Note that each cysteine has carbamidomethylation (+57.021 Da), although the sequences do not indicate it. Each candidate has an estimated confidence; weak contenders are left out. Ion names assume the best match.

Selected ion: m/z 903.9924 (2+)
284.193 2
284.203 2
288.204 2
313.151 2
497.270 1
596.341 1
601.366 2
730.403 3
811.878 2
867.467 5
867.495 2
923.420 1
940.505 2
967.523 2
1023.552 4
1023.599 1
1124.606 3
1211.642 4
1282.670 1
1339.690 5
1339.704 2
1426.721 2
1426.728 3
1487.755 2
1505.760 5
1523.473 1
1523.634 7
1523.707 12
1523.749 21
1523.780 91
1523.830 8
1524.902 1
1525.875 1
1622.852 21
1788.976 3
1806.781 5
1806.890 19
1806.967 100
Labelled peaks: 288.204 y2+ | 601.366 y5+ | 730.403 y6+ | 867.467 y7+ | 1023.552 y9+ | 1124.606 y10+ | 1211.642 y11+ | 1282.670 y12+ | 1339.690 y13+ | 1426.728 y14+ | 1523.780 y15+ | 1622.852 y16+ | 284.193 b3+ | 596.341 b7+ | 940.505 b11+ | 1505.760 y15-H2O+ | 1806.967 precursor+ | 313.151 internal PSGA
Candidates, best first:
- AIVPSGASTGVHEALELR | firm, 99%
PTMs: none | Chemical formula: C78H131N23O26 | Precursor error: +3.7 ppm | Share of listed intensity explained: 73% | Order not fixed by the main ion series: A1-I2, G10-V11, A14-E16, L17-R18

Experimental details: The enzyme used for digestion was trypsin. Peptides were fragmented with CID and the spectra were recorded on autoflex.